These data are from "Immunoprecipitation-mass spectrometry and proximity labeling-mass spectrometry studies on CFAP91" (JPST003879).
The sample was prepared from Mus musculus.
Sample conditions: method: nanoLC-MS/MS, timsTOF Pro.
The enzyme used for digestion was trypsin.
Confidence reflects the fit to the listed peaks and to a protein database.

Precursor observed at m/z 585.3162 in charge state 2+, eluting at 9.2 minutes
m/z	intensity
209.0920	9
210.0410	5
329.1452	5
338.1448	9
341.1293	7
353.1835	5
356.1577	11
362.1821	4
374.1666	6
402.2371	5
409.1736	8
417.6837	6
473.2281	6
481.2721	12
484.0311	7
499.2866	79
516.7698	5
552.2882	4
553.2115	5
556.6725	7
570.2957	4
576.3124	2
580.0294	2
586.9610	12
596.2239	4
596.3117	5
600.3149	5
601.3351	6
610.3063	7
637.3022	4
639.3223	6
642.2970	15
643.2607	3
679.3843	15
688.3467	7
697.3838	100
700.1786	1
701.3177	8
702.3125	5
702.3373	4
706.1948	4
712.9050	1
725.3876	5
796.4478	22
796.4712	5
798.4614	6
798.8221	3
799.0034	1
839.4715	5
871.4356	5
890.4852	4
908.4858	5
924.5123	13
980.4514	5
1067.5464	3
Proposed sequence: GSTQVPTPPASK - 99%
Modifications: none
Elemental formula: C50H84N14O18
Monoisotopic mass: 1168.6088 Da
Mass error: +7.7 ppm
Intensity explained: 56%
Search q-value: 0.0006
Protein match: Alpha-N-acetylgalactosaminide alpha-2,6-sialyltransferase 2 (St6galnac2, C0J8I2)
Protein positions: 86-97
Precursor neutral mass: 1168.618 Da
Residues the ladder does not order: G1-T3, P9-K12
Labelled peaks: 353.18 PPAS internal, 356.16 b4-H2O, 374.17 b4, 402.24 y4, 473.23 b5, 481.27 y5-H2O, 499.29 y5, 552.29 b6-H2O, 570.30 b6, 576.31 prec-H2O^2+, 679.38 y7-H2O, 697.38 y7, 796.45 y8, 924.51 y9